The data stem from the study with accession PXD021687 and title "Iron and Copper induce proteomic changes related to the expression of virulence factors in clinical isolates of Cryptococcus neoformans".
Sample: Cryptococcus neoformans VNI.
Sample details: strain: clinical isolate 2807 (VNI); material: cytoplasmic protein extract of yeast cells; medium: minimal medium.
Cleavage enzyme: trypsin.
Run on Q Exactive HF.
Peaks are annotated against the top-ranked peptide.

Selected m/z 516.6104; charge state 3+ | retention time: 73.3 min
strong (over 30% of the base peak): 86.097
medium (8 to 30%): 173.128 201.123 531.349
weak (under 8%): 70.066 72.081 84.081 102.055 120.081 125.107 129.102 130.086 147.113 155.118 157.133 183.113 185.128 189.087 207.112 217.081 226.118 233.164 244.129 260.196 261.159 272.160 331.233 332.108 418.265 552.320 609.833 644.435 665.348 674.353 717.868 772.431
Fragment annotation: {"immonium K-NH3": 84.08, "immonium L/I": 86.10, "immonium E": 102.06, "y1-H2O": 129.10, "y1-NH3": 130.09, "y1": 147.11, "int AI-CO": 157.13, "a2": 173.13, "b2-H2O": 183.11, "int AI": 185.13, "int SE-CO": 189.09, "b2": 201.12, "int SE": 217.08, "int DK": 244.13, "y2": 260.20, "int LSA": 272.16, "y3": 331.23, "int SED": 332.11, "y4": 418.27, "y5": 531.35, "y10^2": 552.32, "y11^2": 609.83, "y6": 644.44, "y12-H2O^2": 665.35, "y12^2": 674.35, "y13^2": 717.87}
Sequence: LSEDDKDTILSAIK
Chance of being right: 99%
Also possible: none close
Molecular formula: C66H114N16O26
Monoisotopic mass: 1546.8090 Da
Precursor error: +0.2 ppm
Intensity explained: 91%
Source protein: Heat shock 70 kDa protein C (CNAG_06443, J9VW24)
Location: 610-623
Observed mass: 1546.809 Da